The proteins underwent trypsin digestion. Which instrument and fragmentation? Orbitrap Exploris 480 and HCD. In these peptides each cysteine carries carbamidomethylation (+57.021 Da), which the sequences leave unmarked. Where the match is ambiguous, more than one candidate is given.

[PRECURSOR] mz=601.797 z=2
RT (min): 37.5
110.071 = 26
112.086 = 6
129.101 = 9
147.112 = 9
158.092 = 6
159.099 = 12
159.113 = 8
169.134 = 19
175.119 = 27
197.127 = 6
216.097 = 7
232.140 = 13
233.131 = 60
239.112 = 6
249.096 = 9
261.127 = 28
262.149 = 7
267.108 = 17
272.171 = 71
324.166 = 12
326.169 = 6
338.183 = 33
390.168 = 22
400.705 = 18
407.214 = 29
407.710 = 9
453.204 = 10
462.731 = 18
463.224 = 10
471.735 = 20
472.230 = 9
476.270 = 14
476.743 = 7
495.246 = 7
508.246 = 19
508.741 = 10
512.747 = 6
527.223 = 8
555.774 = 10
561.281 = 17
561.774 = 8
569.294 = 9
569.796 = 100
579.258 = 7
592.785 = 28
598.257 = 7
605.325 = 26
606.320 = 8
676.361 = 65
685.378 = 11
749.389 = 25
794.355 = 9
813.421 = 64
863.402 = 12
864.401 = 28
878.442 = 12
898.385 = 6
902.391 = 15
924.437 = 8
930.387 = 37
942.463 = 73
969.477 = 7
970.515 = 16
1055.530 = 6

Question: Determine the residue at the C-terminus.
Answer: Residue: arginine (R).

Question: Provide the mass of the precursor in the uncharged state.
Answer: 1201.579 Da, the result of (m/z minus 1.00728) times 2.

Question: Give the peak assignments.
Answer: [(175.12, "y1"), (262.15, "y2"), (605.33, "y5"), (676.36, "y6"), (813.42, "y7"), (407.21, "y7++"), (942.46, "y8"), (471.74, "y8++"), (261.13, "b2"), (390.17, "b3"), (527.22, "b4"), (158.09, "y1-NH3"), (462.73, "y8-H2O++"), (463.22, "y8-NH3++"), (197.13, "b2-CH4SO"), (326.17, "b3-CH4SO"), (233.13, "a2"), (569.80, "precursor-CH4SO++"), (592.79, "precursor-H2O++"), (239.11, "internal-EH-CO"), (249.10, "internal-EH-H2O"), (267.11, "internal-EH"), (110.07, "H immonium"), (112.09, "R-NH3 immonium")]

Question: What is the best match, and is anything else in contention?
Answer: M(+15.99)IEHAETLSR
Conf.: 0.99

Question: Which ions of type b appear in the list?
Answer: b2, b3 and b4.